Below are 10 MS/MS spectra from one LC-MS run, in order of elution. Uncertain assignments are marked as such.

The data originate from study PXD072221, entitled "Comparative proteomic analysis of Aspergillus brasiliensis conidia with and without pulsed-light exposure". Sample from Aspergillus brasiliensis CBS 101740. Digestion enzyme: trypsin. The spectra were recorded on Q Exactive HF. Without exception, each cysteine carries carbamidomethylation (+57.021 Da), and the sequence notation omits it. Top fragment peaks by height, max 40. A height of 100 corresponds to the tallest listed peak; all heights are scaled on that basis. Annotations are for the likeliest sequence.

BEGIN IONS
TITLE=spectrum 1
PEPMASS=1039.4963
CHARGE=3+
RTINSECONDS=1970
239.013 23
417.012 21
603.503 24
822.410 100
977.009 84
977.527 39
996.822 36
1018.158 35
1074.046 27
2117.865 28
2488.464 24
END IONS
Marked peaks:
m/z 822.410: y16^2
m/z 977.009: y19^2
m/z 1074.046: y21^2
Hits:
* STMTEM[Oxidation]GQSGHPLVPGTTRGPQADAAQFAR isolated at M+1 | 30%
* STM[Oxidation]TEMGQSGHPLVPGTTRGPQADAAQFAR isolated at M+1 | 30%
Same sequence; the site is what is uncertain.
Precursor neutral mass: 3115.467 Da (M+1 peak)

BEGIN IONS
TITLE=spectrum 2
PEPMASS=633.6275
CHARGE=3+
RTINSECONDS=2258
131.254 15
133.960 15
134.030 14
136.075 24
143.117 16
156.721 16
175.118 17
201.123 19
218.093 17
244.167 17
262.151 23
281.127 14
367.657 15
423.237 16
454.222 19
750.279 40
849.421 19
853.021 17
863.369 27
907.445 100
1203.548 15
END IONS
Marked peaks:
m/z 136.075: imm. Y
m/z 175.118: y1
m/z 423.237: y3
m/z 454.222: y7^2
m/z 750.279: b7
m/z 863.369: b8
m/z 907.445: y7
Hits:
* THYM[Oxidation]SGGIQPCNITFR isolated at M+1 | 85%
Modified residues: oxidation on M4
Share of listed intensity explained: 51%
Species: Aspergillus brasiliensis
Precursor neutral mass: 1897.861 Da (M+1 peak)
Order not fixed by the main ion series: T1-G7, P10-I13, T14-F15

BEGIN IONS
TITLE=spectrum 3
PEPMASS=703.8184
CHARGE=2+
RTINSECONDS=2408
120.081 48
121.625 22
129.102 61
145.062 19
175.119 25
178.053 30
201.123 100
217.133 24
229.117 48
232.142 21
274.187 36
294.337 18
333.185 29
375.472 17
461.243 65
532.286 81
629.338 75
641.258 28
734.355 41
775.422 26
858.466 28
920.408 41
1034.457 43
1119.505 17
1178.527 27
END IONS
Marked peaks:
m/z 145.062: internal-GS
m/z 175.119: y1
m/z 201.123: a2
m/z 229.117: b2
m/z 232.142: y2
m/z 333.185: y3
m/z 461.243: y5
m/z 532.286: y6
m/z 734.355: y7
m/z 920.408: y9
m/z 1034.457: y10
m/z 1178.527: y12
Hits:
* DLGSNGEW[Oxidation]AGATGR | 90%
Modified residues: oxidation on W8
Share of listed intensity explained: 56%
Species: Aspergillus brasiliensis
Precursor neutral mass: 1405.622 Da
Order not fixed by the main ion series: D1-L2, G3-S4, G6-E7, G10-A11

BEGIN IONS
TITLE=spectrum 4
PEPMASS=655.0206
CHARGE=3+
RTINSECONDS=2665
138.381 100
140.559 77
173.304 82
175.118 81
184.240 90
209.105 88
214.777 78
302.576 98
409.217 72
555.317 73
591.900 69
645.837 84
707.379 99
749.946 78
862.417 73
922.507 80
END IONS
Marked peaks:
m/z 175.118: y1
m/z 209.105: b2
m/z 409.217: y3
m/z 707.379: y6
m/z 922.507: y8
Hits:
* HAVIIYDDLSKQAVAYR isolated at M+1 | 90%
Modified residues: none
Share of listed intensity explained: 32%
Species: Aspergillus brasiliensis
Precursor neutral mass: 1962.040 Da (M+1 peak)
Order not fixed by the main ion series: H1-A2, V3-L9, S10-K11, Q12-V14, A15-Y16

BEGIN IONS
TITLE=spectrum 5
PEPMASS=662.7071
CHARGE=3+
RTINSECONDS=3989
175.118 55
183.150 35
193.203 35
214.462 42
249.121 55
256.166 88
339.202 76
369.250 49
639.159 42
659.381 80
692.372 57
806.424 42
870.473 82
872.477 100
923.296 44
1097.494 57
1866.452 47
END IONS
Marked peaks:
m/z 175.118: y1
m/z 256.166: b3
m/z 369.250: b4
m/z 659.381: y6
m/z 806.424: y7
Hits:
* AALLIINGAGGVGAM[Oxidation]ATQIAR isolated at M+2 | 85%
Modified residues: oxidation on M15
Share of listed intensity explained: 32%
Species: Aspergillus brasiliensis
Precursor neutral mass: 1985.099 Da (M+2 peak)
Order not fixed by the main ion series: A1-L3, I5-A14, A16-A20

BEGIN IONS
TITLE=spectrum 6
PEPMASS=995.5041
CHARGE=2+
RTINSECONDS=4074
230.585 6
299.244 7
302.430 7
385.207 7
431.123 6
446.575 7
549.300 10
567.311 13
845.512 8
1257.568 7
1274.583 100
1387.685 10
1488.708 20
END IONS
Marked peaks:
m/z 1257.568: y11-17
m/z 1274.583: y11
m/z 1387.685: y12
m/z 1488.708: y13
Hits:
* SLSTITIPETVVND[Methyl]TDDR | 10%
* SLSTITIPETVVNDTD[Methyl]DR | 10%
* SLSTITIPETVVNDTDD[Methyl]R | 10%
* SLSTITIPE[Methyl]TVVNDTDDR | 5%
Same sequence; the site is what is uncertain.
Precursor neutral mass: 1988.994 Da

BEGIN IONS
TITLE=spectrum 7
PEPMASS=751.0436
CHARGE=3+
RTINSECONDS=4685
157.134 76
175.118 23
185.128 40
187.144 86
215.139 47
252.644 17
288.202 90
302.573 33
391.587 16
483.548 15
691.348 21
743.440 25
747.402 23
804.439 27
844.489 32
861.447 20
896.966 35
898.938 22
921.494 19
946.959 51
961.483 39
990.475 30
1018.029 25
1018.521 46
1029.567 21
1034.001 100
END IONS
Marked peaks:
m/z 157.134: a2
m/z 175.118: y1
m/z 185.128: b2
m/z 187.144: internal-TL-28
m/z 215.139: internal-TL
m/z 288.202: y2
m/z 743.440: y6
m/z 844.489: y7
m/z 946.959: y17^2
m/z 990.475: y18^2
m/z 1029.567: y9
m/z 1034.001: y19^2
Hits:
* ALSSPSQELSAEGQTLVQDLR with a sodium ion in place of a proton (+21.982 Da); the site is not settled | 40%
Precursor neutral mass: 2250.109 Da

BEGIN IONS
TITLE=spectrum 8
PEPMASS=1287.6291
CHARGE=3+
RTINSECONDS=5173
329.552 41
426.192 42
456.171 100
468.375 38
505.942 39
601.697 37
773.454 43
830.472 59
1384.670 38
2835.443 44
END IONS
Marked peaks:
m/z 456.171: b4
m/z 773.454: y7
m/z 830.472: y8
Hits:
* NDPENDPVVLWLNGGPGCSSLTGLFM[Oxidation]ELGPSSINKK isolated at M+2 | 35%
* NDPENDPVVLWLN[Deamidated]GGPGCSSLTGLFM[Oxidation]ELGPSSINKK isolated at M+1 | 10%
* NDPENDPVVLWLNGGP[Oxidation]GCSSLTGLFMELGPSSINKK isolated at M+2 | 5%
Precursor neutral mass: 3859.865 Da (M+2 peak)

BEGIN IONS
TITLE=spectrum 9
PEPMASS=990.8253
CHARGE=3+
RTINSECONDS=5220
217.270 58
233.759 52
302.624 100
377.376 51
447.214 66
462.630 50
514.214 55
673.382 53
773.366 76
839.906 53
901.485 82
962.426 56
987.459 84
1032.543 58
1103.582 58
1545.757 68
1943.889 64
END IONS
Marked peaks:
m/z 447.214: y4
m/z 514.214: internal-PSEEA
m/z 673.382: y6
m/z 773.366: y14^2
m/z 901.485: y8
m/z 987.459: b9
m/z 1032.543: y9
m/z 1103.582: y10
m/z 1545.757: y14
Hits:
* LVDTESDNLLGGPLPSEEAMLDIIDQGK isolated at M+1 | 90%
Modified residues: none
Share of listed intensity explained: 55%
Species: Aspergillus brasiliensis
Precursor neutral mass: 2969.454 Da (M+1 peak)
Order not fixed by the main ion series: L1-L9, L10-L14, P15-E18, L21-D22, D25-K28

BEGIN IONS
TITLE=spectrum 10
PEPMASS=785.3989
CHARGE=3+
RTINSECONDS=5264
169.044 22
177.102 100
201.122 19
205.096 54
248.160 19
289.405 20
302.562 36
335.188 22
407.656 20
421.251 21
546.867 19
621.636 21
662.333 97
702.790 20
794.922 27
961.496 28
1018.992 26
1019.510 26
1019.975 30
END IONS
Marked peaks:
m/z 177.102: a2
m/z 205.096: b2
m/z 248.160: y2
m/z 335.188: y3
m/z 662.333: y6
m/z 794.922: y13^2
m/z 961.496: y16^2
m/z 1018.992: y17^2
Hits:
* GFLDFADW[Oxidation]LIRGWVPTESTK | 20%
* GFLDFADWLIRGW[Oxidation]VPTESTK | 20%
Same sequence; the site is what is uncertain.
Precursor neutral mass: 2353.175 Da